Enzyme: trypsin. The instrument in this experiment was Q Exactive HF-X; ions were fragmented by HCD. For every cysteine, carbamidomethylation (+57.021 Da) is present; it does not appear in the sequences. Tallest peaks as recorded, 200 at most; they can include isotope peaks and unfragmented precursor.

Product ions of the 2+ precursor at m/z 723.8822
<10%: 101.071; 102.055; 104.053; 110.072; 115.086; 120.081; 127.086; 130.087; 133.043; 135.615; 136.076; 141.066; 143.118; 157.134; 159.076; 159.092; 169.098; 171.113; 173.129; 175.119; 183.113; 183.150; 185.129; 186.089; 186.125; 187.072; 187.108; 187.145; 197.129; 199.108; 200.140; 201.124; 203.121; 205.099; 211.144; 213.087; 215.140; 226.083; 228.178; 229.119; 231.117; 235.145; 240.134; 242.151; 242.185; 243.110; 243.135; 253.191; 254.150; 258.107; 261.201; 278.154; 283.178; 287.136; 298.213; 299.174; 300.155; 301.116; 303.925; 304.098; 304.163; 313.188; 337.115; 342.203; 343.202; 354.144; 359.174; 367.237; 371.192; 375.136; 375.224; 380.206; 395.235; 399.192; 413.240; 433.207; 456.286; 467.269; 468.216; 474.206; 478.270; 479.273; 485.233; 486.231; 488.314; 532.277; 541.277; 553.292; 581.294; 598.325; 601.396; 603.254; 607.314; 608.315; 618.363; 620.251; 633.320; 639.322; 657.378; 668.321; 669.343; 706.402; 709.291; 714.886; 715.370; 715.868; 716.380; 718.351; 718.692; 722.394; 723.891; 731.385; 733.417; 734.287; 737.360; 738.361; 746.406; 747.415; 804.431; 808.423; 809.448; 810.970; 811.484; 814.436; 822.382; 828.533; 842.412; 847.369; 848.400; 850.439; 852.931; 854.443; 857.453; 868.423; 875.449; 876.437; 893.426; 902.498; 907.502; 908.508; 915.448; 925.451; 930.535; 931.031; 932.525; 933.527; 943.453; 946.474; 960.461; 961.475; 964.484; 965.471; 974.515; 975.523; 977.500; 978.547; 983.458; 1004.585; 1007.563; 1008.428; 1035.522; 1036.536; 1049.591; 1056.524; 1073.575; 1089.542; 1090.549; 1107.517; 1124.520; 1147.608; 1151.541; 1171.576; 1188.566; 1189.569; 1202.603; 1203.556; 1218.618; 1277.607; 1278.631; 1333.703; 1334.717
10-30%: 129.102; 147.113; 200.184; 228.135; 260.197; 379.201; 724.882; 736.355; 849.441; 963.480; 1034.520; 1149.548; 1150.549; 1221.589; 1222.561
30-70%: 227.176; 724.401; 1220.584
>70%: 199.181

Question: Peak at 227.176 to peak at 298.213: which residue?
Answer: Taking the difference yields 71.037, in agreement with alanine (A), residue mass 71.037.

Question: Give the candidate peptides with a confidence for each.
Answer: LLADANLEEVTMK, near certain

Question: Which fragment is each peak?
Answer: 102.055 imm(E), 104.053 imm(M), 129.102 y1-18, 130.087 y1-17, 147.113 y1, 157.134 internal-LA-28, 159.076 internal-AD-28, 173.129 internal-VT-28, 183.113 internal-VT-18, 185.129 internal-LA, 186.089 internal-AN, 187.072 internal-AD, 199.181 a2, 200.140 internal-NL-28, 200.184 a2+i, 201.124 internal-VT, 215.140 internal-LE-28, 227.176 b2, 228.135 internal-NL, 228.178 b2+i, 229.119 internal-EV, 243.135 internal-LE, 258.107 internal-ADA, 278.154 y2, 298.213 b3, 299.174 internal-ANL, 300.155 internal-LAD, 301.116 internal-DAN, 371.192 internal-LADA, 379.201 y3, 380.206 y3+i, 413.240 b4, 478.270 y4, 479.273 y4+i, 581.294 b6-17, 598.325 b6, 607.314 y5, 608.315 y5+i, 715.370 precursor-17^2, 715.868 precursor-17^2+i, 718.351 y6-18, 736.355 y6, 737.360 y6+i, 738.361 y6+2i, 849.441 y7, 850.439 y7+i, 963.480 y8, 964.484 y8+i, 1034.520 y9, 1035.522 y9+i, 1149.548 y10, 1150.549 y10+i, 1203.556 y11-17, 1220.584 y11, 1221.589 y11+i

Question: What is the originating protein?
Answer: Protein DEK (Dek, Q7TNV0), residues 337 to 349.

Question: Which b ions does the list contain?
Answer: b2, b3, b4 and b6.